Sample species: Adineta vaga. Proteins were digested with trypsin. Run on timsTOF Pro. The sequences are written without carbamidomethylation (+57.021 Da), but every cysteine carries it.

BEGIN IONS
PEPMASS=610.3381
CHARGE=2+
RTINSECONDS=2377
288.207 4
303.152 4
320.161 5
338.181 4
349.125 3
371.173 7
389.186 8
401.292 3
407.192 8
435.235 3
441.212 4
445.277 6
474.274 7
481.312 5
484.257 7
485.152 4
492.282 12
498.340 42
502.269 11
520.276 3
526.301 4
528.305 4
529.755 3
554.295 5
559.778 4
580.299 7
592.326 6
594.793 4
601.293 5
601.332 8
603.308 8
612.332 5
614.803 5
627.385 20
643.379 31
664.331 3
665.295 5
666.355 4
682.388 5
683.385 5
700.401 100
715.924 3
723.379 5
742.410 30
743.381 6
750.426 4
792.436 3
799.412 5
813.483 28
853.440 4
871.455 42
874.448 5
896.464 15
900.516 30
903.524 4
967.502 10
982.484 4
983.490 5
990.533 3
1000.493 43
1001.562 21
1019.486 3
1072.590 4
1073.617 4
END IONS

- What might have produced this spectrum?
  FATSIGPTGQLK, 99%

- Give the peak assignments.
  320.16 (b3), 389.19 (b4-H2O), 407.19 (b4), 445.28 (y4), 492.28 (y10-H2O 2+), 502.27 (b5-H2O), 520.28 (b5), 601.33 (precursor-H2O 2+), 643.38 (y6), 682.39 (y7-H2O), 700.40 (y7), 813.48 (y8), 900.52 (y9), 1001.56 (y10)

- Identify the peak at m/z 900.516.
  That's y9 at m/z 900.516, in other words the last 9 residues (SIGPTGQLK), charge 1+.

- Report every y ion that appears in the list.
  y4, y6, y7, y8, y9 and y10.

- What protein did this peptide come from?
  glycine--tRNA ligase (XAT740_LOCUS55675, A0A816F4P6, Adineta ricciae), residues 175 to 186; the same sequence is also encoded elsewhere (other genes: 5).